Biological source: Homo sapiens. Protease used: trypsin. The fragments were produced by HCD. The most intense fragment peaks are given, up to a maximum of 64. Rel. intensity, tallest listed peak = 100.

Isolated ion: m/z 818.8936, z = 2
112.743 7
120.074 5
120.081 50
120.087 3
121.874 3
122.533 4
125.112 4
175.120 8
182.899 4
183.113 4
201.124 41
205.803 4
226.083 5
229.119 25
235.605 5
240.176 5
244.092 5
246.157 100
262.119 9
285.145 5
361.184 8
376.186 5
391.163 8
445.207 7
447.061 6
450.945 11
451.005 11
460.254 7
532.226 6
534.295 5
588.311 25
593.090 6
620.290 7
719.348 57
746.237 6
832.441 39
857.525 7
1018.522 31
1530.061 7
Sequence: DLFNEWLMQVDAR (near certain)
Mods: none | Formula: C73H109N19O22S | Calculated monoisotopic mass: 1635.7715 Da | Neutral mass: 1635.773 Da | Order taken from the database: D1-L2, N4-E5
Fragment ions:
175.120	y_1
246.157	y_2
361.184	y_3
460.254	y_4
588.311	y_5
719.348	y_6
832.441	y_7
1018.522	y_8
229.119	b_2
376.186	b_3
201.124	a_2
226.083	internal-NE-H2O
244.092	internal-NE
262.119	internal-FN
391.163	internal-FNE
120.081	imm F